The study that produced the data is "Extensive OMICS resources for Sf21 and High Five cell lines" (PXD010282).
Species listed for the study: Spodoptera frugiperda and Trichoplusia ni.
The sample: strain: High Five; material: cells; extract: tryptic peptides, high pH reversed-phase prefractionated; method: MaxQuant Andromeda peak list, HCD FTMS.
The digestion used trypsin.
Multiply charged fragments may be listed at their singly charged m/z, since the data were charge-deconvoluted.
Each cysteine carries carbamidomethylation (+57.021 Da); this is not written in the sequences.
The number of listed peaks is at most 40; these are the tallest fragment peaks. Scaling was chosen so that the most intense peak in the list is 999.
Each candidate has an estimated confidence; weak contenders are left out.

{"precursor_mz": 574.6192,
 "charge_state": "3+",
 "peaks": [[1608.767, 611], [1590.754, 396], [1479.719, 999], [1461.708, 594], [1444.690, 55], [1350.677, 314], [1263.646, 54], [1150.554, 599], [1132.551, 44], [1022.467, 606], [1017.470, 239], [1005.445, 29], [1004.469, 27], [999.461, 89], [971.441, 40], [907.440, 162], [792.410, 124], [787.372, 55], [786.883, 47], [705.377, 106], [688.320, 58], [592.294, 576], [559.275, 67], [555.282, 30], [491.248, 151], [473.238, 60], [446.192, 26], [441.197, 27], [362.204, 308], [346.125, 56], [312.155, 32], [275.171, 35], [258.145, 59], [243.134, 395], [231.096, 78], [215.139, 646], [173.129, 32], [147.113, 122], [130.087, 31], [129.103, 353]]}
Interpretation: LEESLKDDSLTESQK
Conf.: 0.99
Formula: C71H120N18O31; Calculated mass: 1720.8367 Da; Mass error: -0.5 ppm; Backbone bonds with an ion: 14 of 14; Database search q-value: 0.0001; Observed mass: 1720.836 Da
Explained peaks: 129.103 = y1-H2O | 130.087 = y1-NH3 | 147.113 = y1 | 215.139 = a2 | 231.096 = internal TE | 243.134 = b2 | 258.145 = y2-NH3 | 275.171 = y2 | 346.125 = internal EES | 362.204 = y3 | 441.197 = b4-H2O | 446.192 = internal KDDS | 473.238 = y4-H2O | 491.248 = y4 | 592.294 = y5 | 705.377 = y6 | 792.410 = y7 | 907.440 = y8 | 999.461 = b9-H2O | 1005.445 = y9-NH3 | 1017.470 = b9 | 1022.467 = y9 | 1132.551 = y10-H2O | 1150.554 = y10 | 1263.646 = y11 | 1350.677 = y12 | 1461.708 = y13-H2O | 1479.719 = y13 | 1590.754 = y14-H2O | 1608.767 = y14